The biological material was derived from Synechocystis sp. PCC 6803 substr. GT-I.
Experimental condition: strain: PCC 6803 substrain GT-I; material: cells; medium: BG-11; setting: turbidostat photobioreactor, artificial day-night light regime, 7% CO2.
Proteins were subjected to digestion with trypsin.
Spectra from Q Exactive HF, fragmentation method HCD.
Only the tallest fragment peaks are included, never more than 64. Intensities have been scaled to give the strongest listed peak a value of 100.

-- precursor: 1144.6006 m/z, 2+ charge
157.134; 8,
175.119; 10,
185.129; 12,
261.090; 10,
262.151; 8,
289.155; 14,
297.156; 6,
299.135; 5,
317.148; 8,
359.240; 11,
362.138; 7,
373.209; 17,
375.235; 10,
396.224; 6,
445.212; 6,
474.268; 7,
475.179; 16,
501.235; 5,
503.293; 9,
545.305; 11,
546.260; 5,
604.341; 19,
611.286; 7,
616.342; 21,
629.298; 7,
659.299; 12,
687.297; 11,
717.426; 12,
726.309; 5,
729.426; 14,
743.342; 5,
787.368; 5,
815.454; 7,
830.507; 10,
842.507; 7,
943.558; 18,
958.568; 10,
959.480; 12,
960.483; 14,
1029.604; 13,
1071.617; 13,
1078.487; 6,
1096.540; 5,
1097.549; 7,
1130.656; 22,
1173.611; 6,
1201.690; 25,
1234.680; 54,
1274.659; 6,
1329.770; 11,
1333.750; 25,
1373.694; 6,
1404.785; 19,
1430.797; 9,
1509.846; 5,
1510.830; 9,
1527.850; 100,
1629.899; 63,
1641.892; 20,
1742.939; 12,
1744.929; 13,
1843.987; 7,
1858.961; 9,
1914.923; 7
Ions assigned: a2 at 157.134; y1 at 175.119; b2 at 185.129; int(ME) at 261.090; y2 at 262.151; int(TTN-H2O) at 299.135; int(TTN) at 317.148; int(MET) at 362.138; y3 at 375.235; b4 at 445.212; y4 at 503.293; b5 at 546.260; y5 at 604.341; b6-H2O at 629.298; y6 at 717.426; b7-H2O at 743.342; y7 at 830.507; y8 at 958.568; y9 at 1029.604; y10 at 1130.656; y11 at 1201.690; y13 at 1430.797; y14-H2O at 1509.846; y14-NH3 at 1510.830; y14 at 1527.850; y15 at 1641.892; y16 at 1742.939; y17 at 1843.987
Possible sequences:
  AIMETTNPTQATAQLLTQLSR (99%)
Formula: C96H166N28O34S
Calculated monoisotopic mass: 2287.1842 Da
Precursor error: +1.1 ppm
Intensity explained: 45%
Cleavages seen: 17 of 20
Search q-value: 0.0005
Protein match: Thiamine-phosphate synthase (thiE, P72965)
Location: 320-340
Organism: Synechocystis sp.
Order taken from the database: A1-I2, M3-E4, T9-Q10